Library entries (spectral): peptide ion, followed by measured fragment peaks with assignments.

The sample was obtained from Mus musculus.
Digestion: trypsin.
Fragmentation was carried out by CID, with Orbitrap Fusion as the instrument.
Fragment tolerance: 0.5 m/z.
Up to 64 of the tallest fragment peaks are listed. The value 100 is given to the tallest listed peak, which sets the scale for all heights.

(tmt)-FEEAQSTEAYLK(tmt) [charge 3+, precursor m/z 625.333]
375.5/4%
376.3/63% (y1)
377.3/2%
427.0/2%
442.3/2%
447.3/3%
448.4/2%
471.5/2% (y2-H2O)
477.4/2% (y6^2)
488.7/3%
489.5/44% (y2)
490.4/5% (y2 iso1)
494.0/2%
497.5/2%
502.8/4%
505.4/2%
511.7/2%
549.2/2%
552.6/3%
558.3/3%
567.4/20% (b8-H2O^2)
570.1/2%
571.0/2%
573.3/7%
576.4/13%
582.3/3%
589.5/3%
592.6/5%
593.5/3%
602.9/6%
604.2/14%
605.2/2%
607.6/2%
610.1/5%
611.2/5%
612.0/75% (b9^2)
613.4/18%
614.3/2%
616.6/14%
617.4/5%
619.5/12% (parent-H2O^3)
652.5/32% (y3)
653.6/3% (y3 iso1)
656.1/3%
664.0/3%
665.1/6%
684.5/3%
691.9/3%
693.3/80% (b10^2)
694.0/21%
700.4/3%
705.6/2%
723.6/16% (y4)
736.9/2%
740.2/2%
741.1/2%
749.3/11% (y11^2)
750.0/100%
751.2/3%
834.6/4%
921.7/3%
1022.8/2%
1094.8/3%
1222.8/4%
Confidence: 99%